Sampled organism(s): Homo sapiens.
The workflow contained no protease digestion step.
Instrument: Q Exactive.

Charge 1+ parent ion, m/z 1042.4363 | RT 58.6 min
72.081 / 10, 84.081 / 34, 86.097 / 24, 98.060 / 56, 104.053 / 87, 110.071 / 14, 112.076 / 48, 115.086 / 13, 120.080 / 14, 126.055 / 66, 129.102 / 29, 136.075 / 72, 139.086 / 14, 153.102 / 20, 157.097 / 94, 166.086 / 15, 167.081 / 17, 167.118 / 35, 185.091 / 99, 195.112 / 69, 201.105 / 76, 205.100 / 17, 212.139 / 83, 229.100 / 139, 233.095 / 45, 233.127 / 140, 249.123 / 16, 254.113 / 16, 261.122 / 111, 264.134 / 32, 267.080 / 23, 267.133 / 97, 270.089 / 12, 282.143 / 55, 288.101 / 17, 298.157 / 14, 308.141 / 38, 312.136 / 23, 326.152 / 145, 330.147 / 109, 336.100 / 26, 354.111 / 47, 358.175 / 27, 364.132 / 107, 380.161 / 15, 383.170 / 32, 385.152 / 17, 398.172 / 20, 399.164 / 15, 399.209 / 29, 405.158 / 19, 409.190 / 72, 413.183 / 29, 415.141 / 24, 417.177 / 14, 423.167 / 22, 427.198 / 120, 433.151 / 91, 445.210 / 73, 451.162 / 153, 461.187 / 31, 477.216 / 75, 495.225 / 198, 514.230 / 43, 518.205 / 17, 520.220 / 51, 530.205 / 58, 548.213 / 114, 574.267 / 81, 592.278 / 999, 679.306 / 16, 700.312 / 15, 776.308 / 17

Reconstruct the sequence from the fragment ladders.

A precursor at m/z 1042.4363 with charge 1+ means a neutral mass of 1041.429 Da.

Reading from the C-terminal end, the y series starts at water plus a proton (19.018):
y1 166.086: +147.068 = F
y2 267.133: +101.047 = T
y3 398.172: +131.039 = M
y4 495.225: +97.053 = P
y5 592.278: +97.053 = P
y6 679.306: +87.028 = S
Subtract the last y ion from the whole peptide (MH+): 363.13 = an unread stretch

In the b series, reading runs from the N-terminus and begins at a proton (1.007):
b2 261.122: +260.115 = a gap that could be L/I + M(+15.99), or P + Y
b3 364.132: +103.010 = C
b4 451.162: +87.030 = S
b5 548.213: +97.051 = P
b7 776.308: +228.095 = a gap that could be D + L/I, or E + V, or M + P, or N + N
Step from the last b ion to MH+ less water: 248.12 = a gap that could be F + T

These singly charged ions give only part of the sequence: {260.115}CSPPMTF.

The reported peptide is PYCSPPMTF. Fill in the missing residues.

PY accounts for the 260.115 gap (calc. 260.116).
The whole peptide comes to 1041.430 Da, against 1041.429 measured.

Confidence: almost certain, 99%
Annotation: y5 (592.278), y4 (495.225), b4 (451.162), int. PPM (326.152), a2 (233.127), int. PM (229.100), int. PPMT (427.198), b5 (548.213), b2 (261.122), int. PMT (330.147), b3 (364.132), int. SP (185.091), y2 (267.133), int. SP-CO (157.097), b4-H2O (433.151), imm. M (104.053), y5-H2O (574.267), int. PM-CO (201.105), y4-H2O (477.216), imm. Y (136.075), int. PP (195.112), b5-H2O (530.205), int. SPP (282.143), a5 (520.220), int. YCS (354.111), int. MT (233.095), int. PP-CO (167.118), int. SPP-H2O (264.134), int. SPPM (413.183), int. YCS-H2O (336.100), int. YC (267.080), int. PMT-H2O (312.136), a4 (423.167), y3 (398.172), int. CSP (288.101), int. MT-CO (205.100), int. CSPP (385.152), int. SP-H2O (167.081), b7 (776.308), y6 (679.306), y2-H2O (249.123), y1 (166.086), y3-H2O (380.161), imm. F (120.080), int. CSP-H2O (270.089)